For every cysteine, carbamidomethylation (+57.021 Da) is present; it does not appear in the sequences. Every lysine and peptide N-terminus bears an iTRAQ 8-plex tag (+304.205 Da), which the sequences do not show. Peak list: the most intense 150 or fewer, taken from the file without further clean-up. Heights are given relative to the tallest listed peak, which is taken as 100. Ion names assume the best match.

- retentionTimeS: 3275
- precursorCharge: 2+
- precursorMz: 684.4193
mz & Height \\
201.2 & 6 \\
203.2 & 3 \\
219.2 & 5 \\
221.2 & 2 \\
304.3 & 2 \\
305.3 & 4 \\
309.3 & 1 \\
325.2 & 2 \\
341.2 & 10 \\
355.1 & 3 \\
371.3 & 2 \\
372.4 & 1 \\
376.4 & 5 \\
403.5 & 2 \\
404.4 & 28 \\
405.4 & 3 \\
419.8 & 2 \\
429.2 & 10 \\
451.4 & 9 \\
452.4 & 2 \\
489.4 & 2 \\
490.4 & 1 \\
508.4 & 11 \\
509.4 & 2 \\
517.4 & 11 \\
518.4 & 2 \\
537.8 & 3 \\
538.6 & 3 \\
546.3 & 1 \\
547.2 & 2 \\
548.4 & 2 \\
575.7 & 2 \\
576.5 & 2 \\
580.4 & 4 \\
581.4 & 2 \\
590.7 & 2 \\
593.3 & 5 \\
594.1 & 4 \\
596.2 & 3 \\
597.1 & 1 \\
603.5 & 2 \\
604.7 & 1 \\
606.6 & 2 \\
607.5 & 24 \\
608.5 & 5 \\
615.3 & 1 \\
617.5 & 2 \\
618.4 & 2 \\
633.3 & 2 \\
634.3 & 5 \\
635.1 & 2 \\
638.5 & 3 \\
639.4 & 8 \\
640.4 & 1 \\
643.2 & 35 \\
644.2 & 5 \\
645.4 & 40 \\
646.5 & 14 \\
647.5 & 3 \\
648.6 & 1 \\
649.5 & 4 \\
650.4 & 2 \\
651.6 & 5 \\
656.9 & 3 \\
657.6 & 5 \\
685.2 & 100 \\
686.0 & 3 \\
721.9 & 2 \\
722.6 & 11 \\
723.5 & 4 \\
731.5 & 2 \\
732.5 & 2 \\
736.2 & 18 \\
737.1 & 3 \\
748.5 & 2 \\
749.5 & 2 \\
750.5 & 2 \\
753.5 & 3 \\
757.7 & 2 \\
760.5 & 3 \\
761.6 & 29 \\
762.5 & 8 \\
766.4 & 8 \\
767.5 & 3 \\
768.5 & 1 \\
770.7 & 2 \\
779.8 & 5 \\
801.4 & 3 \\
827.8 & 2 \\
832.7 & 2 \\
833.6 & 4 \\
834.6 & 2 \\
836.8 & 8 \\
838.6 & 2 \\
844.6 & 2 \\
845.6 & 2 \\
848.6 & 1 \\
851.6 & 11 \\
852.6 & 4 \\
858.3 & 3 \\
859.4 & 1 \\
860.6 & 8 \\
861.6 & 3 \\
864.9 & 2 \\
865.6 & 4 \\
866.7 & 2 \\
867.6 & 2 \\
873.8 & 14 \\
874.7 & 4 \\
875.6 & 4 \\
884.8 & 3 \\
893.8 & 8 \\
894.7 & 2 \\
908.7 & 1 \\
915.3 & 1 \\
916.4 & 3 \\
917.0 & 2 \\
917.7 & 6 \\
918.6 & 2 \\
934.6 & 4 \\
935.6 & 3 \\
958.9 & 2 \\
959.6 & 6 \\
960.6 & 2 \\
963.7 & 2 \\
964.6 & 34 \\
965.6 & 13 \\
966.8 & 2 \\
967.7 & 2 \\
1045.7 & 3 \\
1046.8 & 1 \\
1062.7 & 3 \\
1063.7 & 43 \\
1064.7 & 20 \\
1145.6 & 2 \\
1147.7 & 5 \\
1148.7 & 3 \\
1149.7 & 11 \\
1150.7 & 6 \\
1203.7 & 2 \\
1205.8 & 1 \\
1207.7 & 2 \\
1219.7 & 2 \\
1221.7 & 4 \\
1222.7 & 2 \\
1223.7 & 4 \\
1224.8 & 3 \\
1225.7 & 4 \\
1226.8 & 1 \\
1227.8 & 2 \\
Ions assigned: 376.4 is a1; 404.4 is b1; 405.4 is b1+i; 451.4 is y1; 452.4 is y1+i; 489.4 is a2; 508.4 is y2; 509.4 is y2+i; 517.4 is b2; 518.4 is b2+i; 607.5 is y3; 608.5 is y3+i; 722.6 is y4; 723.5 is y4+i; 761.6 is b4; 762.5 is b4+i; 833.6 is y5-H2O; 851.6 is y5; 852.6 is y5+i; 860.6 is b5; 861.6 is b5+i; 917.7 is b6; 918.6 is b6+i; 964.6 is y6; 965.6 is y6+i
Match: VLEDVGK 99%
Modified residues: only the fixed ones; Chemical formula: C47[13C]14H106N14[15N]2O18; Calculated mass: 1366.8281 Da; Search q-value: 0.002; Protein: Protein kinase C and casein kinase substrate in neurons protein 1 (Pacsin1, Q9Z0W5); Observed mass: 1366.824 Da; Order taken from the database: none

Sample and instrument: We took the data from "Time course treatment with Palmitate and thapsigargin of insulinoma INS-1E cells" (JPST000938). This one is from Rattus rattus. Conditions of this sample: material: INS-1E insulinoma cells; strain: INS-1E. The protein sample was treated with trypsin for digestion. Run on LTQ Orbitrap Velos, fragmented with CID. Low-resolution MS/MS; allow 0.5 m/z on fragment masses.